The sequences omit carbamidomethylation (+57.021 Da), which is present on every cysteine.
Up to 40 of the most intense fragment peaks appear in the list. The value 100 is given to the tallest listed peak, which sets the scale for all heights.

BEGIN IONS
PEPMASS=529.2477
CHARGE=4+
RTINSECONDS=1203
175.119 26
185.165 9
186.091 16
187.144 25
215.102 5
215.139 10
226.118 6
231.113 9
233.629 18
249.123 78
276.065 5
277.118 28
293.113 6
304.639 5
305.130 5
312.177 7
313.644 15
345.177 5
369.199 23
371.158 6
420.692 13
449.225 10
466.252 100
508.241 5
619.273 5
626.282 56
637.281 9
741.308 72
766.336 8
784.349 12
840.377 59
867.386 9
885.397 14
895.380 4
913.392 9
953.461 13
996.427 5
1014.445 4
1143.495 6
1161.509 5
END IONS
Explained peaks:
- 175.119: y1
- 312.177: y2
- 369.199: y3
- 466.252: y4
- 233.629: y4^2+
- 626.282: y5
- 313.644: y5^2+
- 741.308: y6
- 371.158: y6^2+
- 840.377: y7
- 420.692: y7^2+
- 953.461: y8
- 277.118: b2
- 784.349: b6
- 913.392: b7
- 1161.509: b9
- 449.225: y4-NH3
- 305.130: y5-NH3^2+
- 766.336: b6-H2O
- 895.380: b7-H2O
- 1143.495: b9-H2O
- 249.123: a2
- 885.397: a7
- 187.144: internal TI-CO
- 215.102: internal VD
- 215.139: internal TI
- 276.065: internal DC
- 293.113: internal YE
- 345.177: internal TDK
- 508.241: internal TDKY
Best match: FETDKYEFTIVDCPGHR 99%
Modifications: only the fixed ones
Chemical formula: C94H136N24O30S
Calculated monoisotopic mass: 2112.9575 Da
Bonds covered: 11 of 16
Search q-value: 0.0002
Protein: Elongation factor 1-alpha (tuf, O27132)
Taxon: Methanothermobacter thermautotrophicus
Observed mass: 2112.962 Da
Stretches of unproven order: F1-E2, T3-Y6, F8-T9

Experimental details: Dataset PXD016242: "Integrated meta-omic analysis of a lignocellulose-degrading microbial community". Sample conditions: organism: SEM1b microbial consortium (Ruminiclostridium thermocellum, Coprothermobacter proteolyticus, Methanothermobacter thermautotrophicus and others); material: cells from culture; medium: spruce cellulose medium; time: 13 h. For digestion, trypsin was used. Data were collected with HCD fragmentation on Q Exactive.